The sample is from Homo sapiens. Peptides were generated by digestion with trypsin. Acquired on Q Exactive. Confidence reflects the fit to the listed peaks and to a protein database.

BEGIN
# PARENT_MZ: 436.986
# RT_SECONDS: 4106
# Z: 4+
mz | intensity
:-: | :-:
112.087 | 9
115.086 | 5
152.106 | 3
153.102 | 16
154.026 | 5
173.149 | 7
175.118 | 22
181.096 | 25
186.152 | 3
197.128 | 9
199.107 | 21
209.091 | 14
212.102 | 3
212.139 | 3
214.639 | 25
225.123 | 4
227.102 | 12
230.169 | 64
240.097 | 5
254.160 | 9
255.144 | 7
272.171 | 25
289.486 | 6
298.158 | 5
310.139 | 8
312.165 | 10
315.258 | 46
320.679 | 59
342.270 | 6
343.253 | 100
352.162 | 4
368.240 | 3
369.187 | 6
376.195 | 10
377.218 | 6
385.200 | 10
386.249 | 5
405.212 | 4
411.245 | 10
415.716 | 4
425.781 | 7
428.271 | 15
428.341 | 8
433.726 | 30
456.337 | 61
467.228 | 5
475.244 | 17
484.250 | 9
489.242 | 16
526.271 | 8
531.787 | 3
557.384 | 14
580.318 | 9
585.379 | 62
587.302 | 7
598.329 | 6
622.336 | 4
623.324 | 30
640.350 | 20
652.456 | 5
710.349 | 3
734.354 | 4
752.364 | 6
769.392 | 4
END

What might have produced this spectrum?
(+229.16)-ILELT(+79.97)PEPDRPR
Certainty: confident

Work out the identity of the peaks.
175.12 → y1
272.17 → y2
428.27 → y3
214.64 → y3²⁺
640.35 → y5
320.68 → y5²⁺
769.39 → y6
385.20 → y6²⁺
433.73 → y7²⁺
289.49 → y7³⁺
343.25 → b1
456.34 → b2
585.38 → b3
254.16 → y2-H2O
255.14 → y2-NH3
411.25 → y3-NH3
526.27 → y4-NH3
622.34 → y5-H2O
623.32 → y5-NH3
312.17 → y5-NH3²⁺
752.36 → y6-NH3
376.20 → y6-H2O²⁺
475.24 → y8-H3PO4²⁺
531.79 → y9-H3PO4²⁺
315.26 → a1
428.34 → a2
557.38 → a3
199.11 → internal PE-CO
209.09 → internal PE-H2O
227.10 → internal PE
369.19 → internal PDR
112.09 → immonium R-NH3
230.17 → intact tag